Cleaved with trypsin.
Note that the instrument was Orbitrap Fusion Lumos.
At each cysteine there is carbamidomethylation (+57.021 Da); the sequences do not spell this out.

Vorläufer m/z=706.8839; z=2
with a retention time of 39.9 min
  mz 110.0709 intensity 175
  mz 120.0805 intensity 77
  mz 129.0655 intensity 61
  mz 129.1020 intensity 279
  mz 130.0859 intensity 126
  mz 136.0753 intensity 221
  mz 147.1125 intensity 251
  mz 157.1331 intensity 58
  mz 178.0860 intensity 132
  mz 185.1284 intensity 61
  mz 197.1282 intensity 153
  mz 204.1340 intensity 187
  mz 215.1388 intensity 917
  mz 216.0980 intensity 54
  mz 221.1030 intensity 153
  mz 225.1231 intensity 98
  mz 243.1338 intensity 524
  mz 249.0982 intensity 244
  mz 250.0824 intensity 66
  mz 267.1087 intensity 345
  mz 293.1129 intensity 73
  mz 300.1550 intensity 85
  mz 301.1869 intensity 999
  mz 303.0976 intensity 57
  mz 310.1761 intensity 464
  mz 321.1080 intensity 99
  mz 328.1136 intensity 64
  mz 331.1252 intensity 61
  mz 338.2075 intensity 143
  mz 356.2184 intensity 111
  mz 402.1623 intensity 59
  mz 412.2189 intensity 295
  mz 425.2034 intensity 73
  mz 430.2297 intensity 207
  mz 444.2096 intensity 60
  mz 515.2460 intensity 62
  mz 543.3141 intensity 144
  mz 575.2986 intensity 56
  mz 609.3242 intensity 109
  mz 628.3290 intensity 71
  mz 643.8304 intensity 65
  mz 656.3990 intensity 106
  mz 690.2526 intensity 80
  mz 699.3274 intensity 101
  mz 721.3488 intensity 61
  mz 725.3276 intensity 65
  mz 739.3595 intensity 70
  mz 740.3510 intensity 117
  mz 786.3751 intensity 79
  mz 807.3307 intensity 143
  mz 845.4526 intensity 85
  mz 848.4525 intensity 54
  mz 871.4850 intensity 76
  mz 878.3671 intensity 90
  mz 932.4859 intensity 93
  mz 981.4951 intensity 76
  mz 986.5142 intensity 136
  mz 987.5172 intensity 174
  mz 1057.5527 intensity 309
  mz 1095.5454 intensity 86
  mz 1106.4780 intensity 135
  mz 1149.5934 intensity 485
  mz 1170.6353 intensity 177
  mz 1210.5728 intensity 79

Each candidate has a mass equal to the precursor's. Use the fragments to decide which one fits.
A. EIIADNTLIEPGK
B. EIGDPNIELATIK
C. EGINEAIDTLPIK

Candidate A. Matched b and y fragment ions: 12 for A, 6 for B and 2 for C.

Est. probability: 0.99
Matched peaks: 129.1020 y1-H2O, 130.0859 y1-NH3, 147.1125 y1, 157.1331 internal IA-CO, 185.1284 internal IA, 204.1340 y2, 215.1388 a2, 216.0980 internal NT, 225.1231 b2-H2O, 243.1338 b2, 300.1550 internal IAD, 301.1869 y3, 331.1252 internal DNT, 338.2075 b3-H2O, 356.2184 b3, 402.1623 internal ADNT, 412.2189 y4-H2O, 430.2297 y4, 444.2096 internal DNTL, 543.3141 y5, 656.3990 y6, 739.3595 b7-H2O, 740.3510 b7-NH3, 871.4850 y8, 986.5142 y9, 1057.5527 y10, 1170.6353 y11